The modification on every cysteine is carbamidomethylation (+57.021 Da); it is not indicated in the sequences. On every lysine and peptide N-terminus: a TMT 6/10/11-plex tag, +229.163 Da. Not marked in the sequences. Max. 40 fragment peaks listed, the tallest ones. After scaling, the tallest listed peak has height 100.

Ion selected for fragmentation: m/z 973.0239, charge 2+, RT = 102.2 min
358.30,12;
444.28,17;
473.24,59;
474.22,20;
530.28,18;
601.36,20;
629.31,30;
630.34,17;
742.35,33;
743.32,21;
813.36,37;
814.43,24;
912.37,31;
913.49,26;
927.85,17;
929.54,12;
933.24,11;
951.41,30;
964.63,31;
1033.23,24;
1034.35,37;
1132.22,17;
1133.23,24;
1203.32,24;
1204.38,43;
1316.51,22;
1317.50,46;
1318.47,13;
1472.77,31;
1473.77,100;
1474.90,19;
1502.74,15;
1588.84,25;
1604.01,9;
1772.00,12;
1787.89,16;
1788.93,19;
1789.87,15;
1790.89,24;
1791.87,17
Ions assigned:
mz,ion
444.28,y4
1033.23,y9
1132.22,y10 +V
1203.32,y11 +A
1316.51,y12 +L
1472.77,y14 +GV
358.30,b1 +Q
473.24,b2 +D
530.28,b3 +G
629.31,b4 +V
742.35,b5 +L
813.36,b6 +A
912.37,b7 +V
601.36,a4
474.22,b2 isotope
814.43,b6 isotope
Proposed sequence: QDGVLAVTCAQEGVIR
Estimated confidence: very high, 99%
Other contenders: -
Formula: C79[13C]4H142N23[15N]O27S
Calculated mass: 1944.0302 Da
Precursor error: +1.6 ppm
Matched intensity: 41%
Cleavages seen: 8 of 15
Organism: Homo sapiens
Neutral mass: 1944.033 Da
Residues the ladder does not order: T8-E12, G13-R16

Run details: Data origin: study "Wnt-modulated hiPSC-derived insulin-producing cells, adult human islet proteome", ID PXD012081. The sample derives from Homo sapiens. The sample: run type: fraction series; material: hiPSC-derived pancreatic endocrine cells and adult pancreatic islets (mixed in TMT pool); extract: basic pH reversed-phase peptide fraction. Protein digestion was performed with trypsin. Spectra were recorded on Orbitrap Fusion using CID fragmentation. The fragment scans are low resolution (about ±0.5 m/z).